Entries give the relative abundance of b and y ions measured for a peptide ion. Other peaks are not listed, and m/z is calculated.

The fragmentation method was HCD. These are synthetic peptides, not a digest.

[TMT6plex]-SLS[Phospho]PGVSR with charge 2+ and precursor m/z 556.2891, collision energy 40
175.12	45	y1
262.15	16	y2
317.20	25	b1
361.22	4	y3
418.24	2	y4
430.29	14	b2
515.29	100	y5
751.36	3	b5

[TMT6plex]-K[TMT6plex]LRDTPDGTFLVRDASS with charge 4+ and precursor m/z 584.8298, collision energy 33
106.05	22	y1
193.08	15	y2
324.55	20	b4+++
358.23	6	b5+++
374.20	4	y7++
428.93	100	b7+++
447.74	3	y8++
447.93	16	b8+++
481.62	53	b9+++
486.32	11	b4++
530.64	23	b10+++
535.25	22	y5
568.33	13	b11+++
601.36	2	b12+++
634.32	79	y6
642.89	30	b7++
653.39	6	b13+++
671.40	32	b8++
691.73	26	b14+++
715.41	23	b15+++
721.92	65	b9++
744.42	34	b16+++
747.40	67	y7
795.46	37	b10++
852.00	7	b11++
894.47	30	y8
995.52	2	y9
1052.54	16	y10
1365.66	2	y13

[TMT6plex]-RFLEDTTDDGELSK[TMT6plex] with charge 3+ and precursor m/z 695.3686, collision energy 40
193.64	7	b1++
267.17	4	b2++
323.72	4	b3++
376.28	63	y1
386.27	9	b1
388.24	19	b4++
445.75	100	b5++
463.31	90	y2
496.27	11	b6++
546.80	6	b7++
576.39	47	y3
604.31	31	b8++
646.42	4	b3
661.82	33	b9++
690.34	11	b10++
705.43	9	y4
754.86	13	b11++
762.46	32	y5
775.47	7	b4
877.48	19	y6
890.49	26	b5
991.54	4	b6
992.51	10	y7
1093.56	5	y8
1194.61	4	y9
1207.62	7	b8
1322.64	7	b9
1379.66	3	b10
1508.71	5	b11

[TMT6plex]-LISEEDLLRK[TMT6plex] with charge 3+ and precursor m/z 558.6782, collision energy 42
266.69	3	y2++
323.23	4	y3++
343.25	67	b1
376.28	75	y1
379.78	100	y4++
437.29	23	y5++
456.34	38	b2
501.81	15	y6++
543.37	22	b3
609.85	16	y8++
649.88	6	b9++
666.39	35	y9++
672.41	36	b4
801.46	16	b5
916.48	75	b6
1002.61	4	y6
1029.57	12	b7
1218.69	11	y8
1331.77	5	y9

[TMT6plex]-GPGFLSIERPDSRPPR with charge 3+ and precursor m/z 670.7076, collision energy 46
175.12	75	y1
272.17	18	y2
287.19	52	b1
306.68	21	y5++
369.22	77	y3
384.24	3	b2
412.72	4	y7++
441.27	52	b3
490.77	3	y8++
588.33	100	b4
593.84	8	b9++
612.36	23	y5
699.88	20	b11++
701.42	28	b5
743.40	7	b12++
788.45	37	b6
824.44	5	y7
901.53	4	b7
1030.58	6	b8

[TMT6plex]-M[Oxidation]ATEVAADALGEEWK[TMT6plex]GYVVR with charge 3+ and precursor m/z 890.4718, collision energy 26
175.12	33	y1
568.84	17	y7++
633.36	17	y8++
818.46	100	y12++
1034.50	33	b8
1111.59	17	y18++
1147.10	17	y19++

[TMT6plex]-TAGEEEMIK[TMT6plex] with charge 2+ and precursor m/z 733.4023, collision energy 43
331.22	64	b1
376.28	100	y1
402.26	31	b2
459.28	20	b3
489.36	38	y2
588.32	44	b4
620.40	35	y3
717.36	42	b5
749.44	19	y4
846.40	92	b6
878.49	15	y5
977.44	52	b7
1064.55	13	y7
1090.53	14	b8
1135.59	14	y8

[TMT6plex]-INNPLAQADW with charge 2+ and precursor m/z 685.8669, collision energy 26
205.10	90	y1
320.12	60	y2
391.16	20	y3
519.22	20	y4
571.34	70	b3
781.48	80	b5
852.51	100	b6
980.57	50	b7
1051.61	30	b8
1166.64	30	b9

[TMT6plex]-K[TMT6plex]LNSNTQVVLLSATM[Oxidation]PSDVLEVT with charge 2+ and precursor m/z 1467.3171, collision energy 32
587.43	19	b1
700.51	13	b2
814.56	14	b3
835.02	100	b11++
859.44	59	y8
878.54	56	b12++
901.59	9	b4
914.06	13	b13++
964.58	59	b14++
1006.48	6	y9
1015.63	17	b5
1038.10	30	b15++
1116.68	11	b6
1187.66	40	b18++
1237.19	21	b19++
1244.74	27	b7
1265.59	6	y12
1293.73	20	b20++
1343.80	59	b8
1358.25	23	b21++
1407.79	6	b22++
1442.87	66	b9
1555.96	44	b10
1669.04	40	b11
1756.07	11	b12
1827.11	4	b13
1928.16	4	b14

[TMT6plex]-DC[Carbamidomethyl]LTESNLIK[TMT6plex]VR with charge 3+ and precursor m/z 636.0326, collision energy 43
175.12	72	y1
274.19	13	y2
316.23	2	y3++
345.20	62	b1
372.77	2	y4++
486.33	2	y6++
505.23	100	b2
529.85	6	y7++
618.31	47	b3
631.45	10	y3
644.89	2	y9++
719.36	31	b4
744.53	11	y4
848.40	31	b5
857.61	6	y5
935.43	17	b6
971.66	5	y6
1049.48	27	b7
1058.69	11	y7
1162.56	6	b8
1187.73	7	y8
1275.65	2	b9
1288.78	10	y9
1401.86	3	y10

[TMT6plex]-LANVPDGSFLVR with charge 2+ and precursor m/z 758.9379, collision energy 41
175.12	51	y1
274.19	6	y2
343.25	43	b1
387.27	5	y3
414.29	31	b2
528.33	81	b3
534.34	4	y4
621.37	2	y5
627.40	50	b4
678.39	100	y6
793.42	4	y7
839.48	10	b6
890.47	24	y8
896.50	4	b7
983.54	12	b8
989.54	5	y9
1103.58	7	y10
1130.60	5	b9
1174.62	13	y11
1243.69	1	b10